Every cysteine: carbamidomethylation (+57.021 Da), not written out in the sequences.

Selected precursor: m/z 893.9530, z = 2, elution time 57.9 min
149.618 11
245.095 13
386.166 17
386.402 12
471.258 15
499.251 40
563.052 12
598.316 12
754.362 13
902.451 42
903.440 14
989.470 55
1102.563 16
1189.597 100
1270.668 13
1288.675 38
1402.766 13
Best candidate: PSSNLVSLSPTQSAWGR
ID confidence: 0.90
Close rivals: none close
Mods: none; Formula: C77H123N23O26; Calculated monoisotopic mass: 1785.9010 Da; Error: -5.3 ppm; Intensity explained: 80%; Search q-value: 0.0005; From protein: DNA, SC010 (AO090010000028, Q2TXS6); Position in protein: 348-364; Protein's organism: Aspergillus oryzae; Observed mass: 1785.891 Da; Order taken from the database: P1-N4, P10-R17
Assigned peaks:
y11	1189.597
y9	989.470
y8	902.451
b5	499.251
y12	1288.675
b4	386.166
y10	1102.563
a5	471.258
y12-18	1270.668
b6	598.316

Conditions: Species in the dataset: Lathyrus oleraceus and Aspergillus oryzae RIB40. Conditions of this sample: material: aqueous extract of colonized pea; time: 7 days; medium: whole yellow pea (solid-state fermentation). Proteins were digested with trypsin. The measurements were made on Orbitrap Exploris 480.